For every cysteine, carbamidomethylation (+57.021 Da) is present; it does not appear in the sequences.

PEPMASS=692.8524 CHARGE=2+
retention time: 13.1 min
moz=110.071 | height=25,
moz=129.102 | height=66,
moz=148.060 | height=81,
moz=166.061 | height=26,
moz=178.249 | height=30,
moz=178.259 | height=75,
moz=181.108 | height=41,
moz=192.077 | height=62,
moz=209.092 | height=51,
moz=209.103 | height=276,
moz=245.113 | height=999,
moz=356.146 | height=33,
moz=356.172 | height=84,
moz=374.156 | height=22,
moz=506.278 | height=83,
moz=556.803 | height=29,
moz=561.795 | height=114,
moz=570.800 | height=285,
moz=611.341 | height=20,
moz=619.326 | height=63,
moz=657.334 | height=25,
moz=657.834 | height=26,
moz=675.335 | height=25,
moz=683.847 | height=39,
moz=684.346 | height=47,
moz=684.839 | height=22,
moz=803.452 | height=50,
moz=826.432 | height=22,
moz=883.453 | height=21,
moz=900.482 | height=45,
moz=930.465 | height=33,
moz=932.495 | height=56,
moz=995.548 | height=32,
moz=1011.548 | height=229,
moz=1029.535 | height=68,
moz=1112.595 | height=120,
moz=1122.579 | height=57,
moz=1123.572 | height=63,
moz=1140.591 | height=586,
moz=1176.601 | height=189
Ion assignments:
110.071  imm H
148.060  y1
181.108  a2
209.103  b2
245.113  y2
356.146  y3-18
356.172  b3
374.156  y3
506.278  b9(2+)
561.795  b10-18(2+)
570.800  b10(2+)
611.341  b5
619.326  b11(2+)
657.334  y11(2+)
657.834  y11(2+)+i
683.847  precursor-18(2+)
684.346  precursor-17(2+)
826.432  b7
883.453  b8
930.465  y8
1011.548  b9
1029.535  y9
1112.595  a10
1122.579  b10-18
1123.572  b10-17
1140.591  b10
1176.601  y10
Possible peptides:
1. AHFVRTNGKEPE - secure, 99%
Elemental formula: C60H93N19O19
Precursor error: +0.5 ppm
Explained intensity: 87%
Cleavages seen: 10 of 11
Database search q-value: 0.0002
Source protein: Large ribosomal subunit protein eL21 (RPL21, P46778)
Residues: 138-149
Organism: Homo sapiens
Order not shown by the fragments: T6-N7

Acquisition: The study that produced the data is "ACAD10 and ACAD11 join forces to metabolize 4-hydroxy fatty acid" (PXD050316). Organism: Homo sapiens. Sample conditions: material: cell lysate affinity pull-down; extract: anti-HA pull-down. The proteins had been digested by Glu-C. The mass spectrometer used was Orbitrap Fusion Lumos, with HCD as the fragmentation method.